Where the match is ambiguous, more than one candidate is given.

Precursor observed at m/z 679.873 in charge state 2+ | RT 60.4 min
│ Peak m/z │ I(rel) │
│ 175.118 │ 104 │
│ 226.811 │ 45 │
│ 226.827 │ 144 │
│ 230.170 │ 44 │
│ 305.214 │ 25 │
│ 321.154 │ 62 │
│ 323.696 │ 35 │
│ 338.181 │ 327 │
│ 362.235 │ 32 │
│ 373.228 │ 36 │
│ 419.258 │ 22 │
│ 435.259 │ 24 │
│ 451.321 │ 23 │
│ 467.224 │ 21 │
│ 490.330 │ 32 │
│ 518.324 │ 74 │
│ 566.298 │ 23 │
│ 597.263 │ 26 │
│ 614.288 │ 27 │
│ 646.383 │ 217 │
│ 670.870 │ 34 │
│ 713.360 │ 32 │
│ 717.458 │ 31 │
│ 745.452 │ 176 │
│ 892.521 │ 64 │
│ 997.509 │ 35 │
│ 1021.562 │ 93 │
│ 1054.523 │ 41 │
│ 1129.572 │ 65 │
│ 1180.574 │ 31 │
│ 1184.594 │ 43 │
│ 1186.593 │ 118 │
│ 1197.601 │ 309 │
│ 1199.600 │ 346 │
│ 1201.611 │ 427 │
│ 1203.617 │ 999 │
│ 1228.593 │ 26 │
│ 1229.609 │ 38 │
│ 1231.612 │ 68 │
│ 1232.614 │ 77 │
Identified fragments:
| m/z | ion |
|---|---|
| 175.118 | y1 +R |
| 338.181 | y2 +Y |
| 467.224 | y3 +E |
| 614.288 | y4 +F |
| 713.360 | y5 +V |
| 997.509 | y8 +GVQ |
| 362.235 | b1 +[TMTpro]-G |
| 419.258 | b2 +G |
| 518.324 | b3 +V |
| 646.383 | b4 +Q |
| 745.452 | b5 +V |
| 892.521 | b6 +F |
| 1021.562 | b7 +E |
| 321.154 | y2-NH3 |
| 597.263 | y4-NH3 |
| 490.330 | a3 |
| 717.458 | a5 |
| 670.870 | p-H2O^2 |
| 305.214 | whole tag |
Best hit: [TMTpro]-GGVQVFEYR (99%)
Calculated mass: 1357.7315 Da
Bond coverage: 8 of 8
Precursor neutral mass: 1357.731 Da
Order taken from the database: none

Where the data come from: Proteolytic enzyme: trypsin. Acquired on Orbitrap Fusion Lumos.